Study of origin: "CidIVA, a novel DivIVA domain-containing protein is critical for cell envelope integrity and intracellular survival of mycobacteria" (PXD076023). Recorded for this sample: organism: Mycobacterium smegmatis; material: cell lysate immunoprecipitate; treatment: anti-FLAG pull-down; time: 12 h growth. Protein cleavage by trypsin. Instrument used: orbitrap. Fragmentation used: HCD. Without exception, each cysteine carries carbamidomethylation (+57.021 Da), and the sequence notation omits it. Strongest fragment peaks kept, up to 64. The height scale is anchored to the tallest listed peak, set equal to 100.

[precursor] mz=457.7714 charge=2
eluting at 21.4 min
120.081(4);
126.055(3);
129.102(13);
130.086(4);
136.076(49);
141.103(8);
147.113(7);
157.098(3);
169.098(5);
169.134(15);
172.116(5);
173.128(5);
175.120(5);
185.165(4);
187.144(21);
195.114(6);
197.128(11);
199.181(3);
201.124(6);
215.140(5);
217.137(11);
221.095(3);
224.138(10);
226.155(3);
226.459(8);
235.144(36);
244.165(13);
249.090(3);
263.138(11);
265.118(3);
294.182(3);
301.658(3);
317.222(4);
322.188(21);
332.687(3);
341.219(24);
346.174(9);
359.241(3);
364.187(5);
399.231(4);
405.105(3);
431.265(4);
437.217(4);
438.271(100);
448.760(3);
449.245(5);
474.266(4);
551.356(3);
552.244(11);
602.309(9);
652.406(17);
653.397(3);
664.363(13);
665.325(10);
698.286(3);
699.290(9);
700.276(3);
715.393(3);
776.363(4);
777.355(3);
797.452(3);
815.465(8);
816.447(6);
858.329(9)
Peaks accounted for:
mz,ion
147.11,y1
244.17,y2
341.22,y3
438.27,y4
551.36,y5
652.41,y6
815.47,y7
263.14,b2
364.19,b3
129.10,y1-H2O
130.09,y1-NH3
226.16,y2-H2O
797.45,y7-H2O
399.23,y7-H2O^2
346.17,b3-H2O
235.14,a2
187.14,int(TI-CO)
195.11,int(PP)
197.13,int(TI-H2O)
215.14,int(TI)
265.12,int(YT)
136.08,immonium Y
Rank 1: VYTIPPPK
Est. probability: 0.99
Elemental formula: C45H71N9O11
Monoisotopic mass: 913.5273 Da
Explained intensity: 59%
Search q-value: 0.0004